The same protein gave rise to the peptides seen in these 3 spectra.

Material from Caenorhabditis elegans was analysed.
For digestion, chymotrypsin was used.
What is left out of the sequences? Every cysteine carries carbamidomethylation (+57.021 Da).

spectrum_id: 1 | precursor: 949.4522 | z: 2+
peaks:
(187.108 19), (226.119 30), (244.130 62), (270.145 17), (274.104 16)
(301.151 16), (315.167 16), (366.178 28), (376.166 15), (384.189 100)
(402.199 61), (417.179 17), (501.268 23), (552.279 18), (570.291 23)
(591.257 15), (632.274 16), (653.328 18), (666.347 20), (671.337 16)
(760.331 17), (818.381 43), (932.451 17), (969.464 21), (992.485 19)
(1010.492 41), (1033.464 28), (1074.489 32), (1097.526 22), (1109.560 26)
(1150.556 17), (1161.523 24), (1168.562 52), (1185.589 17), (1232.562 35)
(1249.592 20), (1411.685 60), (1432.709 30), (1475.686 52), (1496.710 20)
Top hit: KDGTPATM(ox)SQQAKDVSAF, 99%
Assigned peaks: y6 666.347 | y14 1496.710 | b2 244.130 | b3 301.151 | b4 402.199 | b6 570.291 | b7 671.337 | b8 818.381 | b10 1033.464 | b11 1161.523 | b12 1232.562 | b14 1475.686 | y14-CH4SO 1432.709 | b2-H2O 226.119 | b4-H2O 384.189 | b6-H2O 552.279 | b7-H2O 653.328 | b10-CH4SO 969.464 | b11-CH4SO 1097.526 | b12-CH4SO 1168.562 | b14-CH4SO 1411.685 | int VS 187.108 | int TPA 270.145 | int DGT 274.104 | int AKD 315.167 | int PATM(ox) 417.179 | int PATM(ox)SQ 632.274

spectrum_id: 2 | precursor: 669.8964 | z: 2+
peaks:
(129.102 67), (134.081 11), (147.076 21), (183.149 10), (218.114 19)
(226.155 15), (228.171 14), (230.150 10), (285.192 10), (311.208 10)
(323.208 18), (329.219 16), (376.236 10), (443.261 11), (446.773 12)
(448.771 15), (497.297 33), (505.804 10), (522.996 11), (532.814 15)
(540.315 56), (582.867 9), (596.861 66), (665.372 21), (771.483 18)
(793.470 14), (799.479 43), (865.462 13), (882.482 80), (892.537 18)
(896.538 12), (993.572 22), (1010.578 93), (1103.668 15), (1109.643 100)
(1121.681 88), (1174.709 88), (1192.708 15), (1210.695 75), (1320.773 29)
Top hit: KTVKGREPPKAQ, 99%
Assigned peaks: y1 147.076 | y2 218.114 | y4 443.261 | y5 540.315 | y8 882.482 | y9 1010.578 | y10 1109.643 | y11 1210.695 | b2 230.150 | b3 329.219 | b7 799.479 | b8 896.538 | b8++ 448.771 | b9++ 497.297 | b10 1121.681 | b11 1192.708 | b11++ 596.861 | y8-NH3 865.462 | b3-H2O 311.208 | b10-H2O 1103.668 | b11-H2O 1174.709 | a7 771.483 | int PK 226.155 | int VK 228.171 | int VKG 285.192 | int PPK 323.208

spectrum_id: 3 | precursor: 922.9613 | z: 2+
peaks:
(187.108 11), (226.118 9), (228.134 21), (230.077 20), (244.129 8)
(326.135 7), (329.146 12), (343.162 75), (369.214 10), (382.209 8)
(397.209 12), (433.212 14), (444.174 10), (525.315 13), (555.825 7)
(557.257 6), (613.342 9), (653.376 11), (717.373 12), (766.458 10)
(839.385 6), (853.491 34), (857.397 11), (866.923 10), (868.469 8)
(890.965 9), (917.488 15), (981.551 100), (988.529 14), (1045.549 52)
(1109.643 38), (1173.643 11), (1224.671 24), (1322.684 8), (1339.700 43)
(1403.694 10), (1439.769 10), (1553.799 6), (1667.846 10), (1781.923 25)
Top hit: INDVDDKGASIQRPGM(ox)L, 98%
Assigned peaks: y4 433.212 | y6 717.373 | y8 917.488 | y9 988.529 | y10 1045.549 | y11 1173.643 | y13 1403.694 | b2 228.134 | b3 343.162 | b5 557.257 | b8 857.397 | y4-CH4SO 369.214 | y5-CH4SO 525.315 | y6-CH4SO 653.376 | y7-CH4SO 766.458 | y8-CH4SO 853.491 | y10-CH4SO 981.551 | y11-CH4SO 1109.643 | y12-CH4SO 1224.671 | y13-CH4SO 1339.700 | y15-CH4SO 1553.799 | y16-CH4SO 1667.846 | b3-NH3 326.135 | b8-H2O 839.385 | precursor-CH4SO++ 890.965 | int NDV 329.146 | int NDVD 444.174

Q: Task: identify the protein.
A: Cytochrome c domain-containing protein (cyc-1, Q18853).

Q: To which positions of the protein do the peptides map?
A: INDVDDKGASIQRPGML (107-123), KDGTPATMSQQAKDVSAF (208-225), KTVKGREPPKAQ (274-285).

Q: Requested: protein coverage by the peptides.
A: The coverage comes to 47 of 285 residues, or 16%.